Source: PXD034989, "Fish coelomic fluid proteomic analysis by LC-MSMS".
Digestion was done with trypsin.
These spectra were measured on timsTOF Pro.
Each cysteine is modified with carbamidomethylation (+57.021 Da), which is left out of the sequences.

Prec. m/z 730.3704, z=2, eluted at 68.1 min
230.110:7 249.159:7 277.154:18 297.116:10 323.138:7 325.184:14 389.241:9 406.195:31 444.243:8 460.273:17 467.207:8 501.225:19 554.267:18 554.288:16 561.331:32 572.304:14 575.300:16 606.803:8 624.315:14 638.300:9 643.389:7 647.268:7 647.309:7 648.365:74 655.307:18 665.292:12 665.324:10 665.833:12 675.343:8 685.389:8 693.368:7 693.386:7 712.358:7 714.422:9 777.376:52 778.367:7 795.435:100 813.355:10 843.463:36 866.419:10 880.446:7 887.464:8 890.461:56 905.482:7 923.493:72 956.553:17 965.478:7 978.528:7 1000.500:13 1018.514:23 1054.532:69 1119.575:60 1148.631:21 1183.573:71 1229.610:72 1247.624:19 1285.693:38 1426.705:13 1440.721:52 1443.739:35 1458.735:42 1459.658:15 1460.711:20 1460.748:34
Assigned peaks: 561.33 y5, 648.37 y6, 795.44 y7, 923.49 y8, 1054.53 y9, 1183.57 y10, 277.15 b2, 406.20 b3, 665.29 b5, 905.48 y8-H2O, 249.16 a2
Match: LYEMQFSSSVLR
Confidence in the match: 99%
Molecular formula: C65H102N16O20S
Calculated monoisotopic mass: 1458.7177 Da
Share of listed intensity explained: 34%
Backbone bonds with an ion: 6 of 11
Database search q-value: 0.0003
Neutral mass: 1458.726 Da